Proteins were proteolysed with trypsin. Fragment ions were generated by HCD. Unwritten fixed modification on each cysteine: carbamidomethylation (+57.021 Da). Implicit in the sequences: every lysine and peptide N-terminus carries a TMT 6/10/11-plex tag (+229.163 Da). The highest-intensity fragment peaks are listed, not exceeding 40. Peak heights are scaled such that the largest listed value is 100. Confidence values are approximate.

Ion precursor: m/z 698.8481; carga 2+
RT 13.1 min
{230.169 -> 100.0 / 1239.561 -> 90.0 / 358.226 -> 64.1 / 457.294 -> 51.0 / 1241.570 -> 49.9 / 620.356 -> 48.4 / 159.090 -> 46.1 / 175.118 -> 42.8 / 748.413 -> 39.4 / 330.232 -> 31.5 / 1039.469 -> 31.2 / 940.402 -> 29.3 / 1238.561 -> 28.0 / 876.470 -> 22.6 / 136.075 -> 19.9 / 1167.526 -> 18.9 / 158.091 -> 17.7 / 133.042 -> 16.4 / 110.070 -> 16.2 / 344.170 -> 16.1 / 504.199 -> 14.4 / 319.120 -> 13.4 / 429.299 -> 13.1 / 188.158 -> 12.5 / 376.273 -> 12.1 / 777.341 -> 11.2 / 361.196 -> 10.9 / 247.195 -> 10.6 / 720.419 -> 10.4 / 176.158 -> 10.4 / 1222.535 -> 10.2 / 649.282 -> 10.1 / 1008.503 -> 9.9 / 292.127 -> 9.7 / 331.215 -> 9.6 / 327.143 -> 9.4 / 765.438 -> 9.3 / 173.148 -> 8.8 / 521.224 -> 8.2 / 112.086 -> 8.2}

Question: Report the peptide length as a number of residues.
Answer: Residue count: 8.

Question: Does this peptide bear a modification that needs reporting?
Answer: None.

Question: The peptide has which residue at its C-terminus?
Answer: R, arginine.

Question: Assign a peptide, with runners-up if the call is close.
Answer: QVYQQCWR
Confidence: 99%

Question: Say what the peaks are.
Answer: immonium R-NH3 112.09, immonium C(cam) 133.04, immonium Y 136.08, y1-NH3 158.09, immonium W 159.09, y1 175.12, tag ion 230.17, internal YQ 292.13, a1 330.23, y2-NH3 344.17, b1 358.23, y2 361.20, a2 429.30, b2 457.29, y3-NH3 504.20, y3 521.22, b3 620.36, y4 649.28, a4 720.42, b4 748.41, y5 777.34, b5 876.47, y6 940.40, y7 1039.47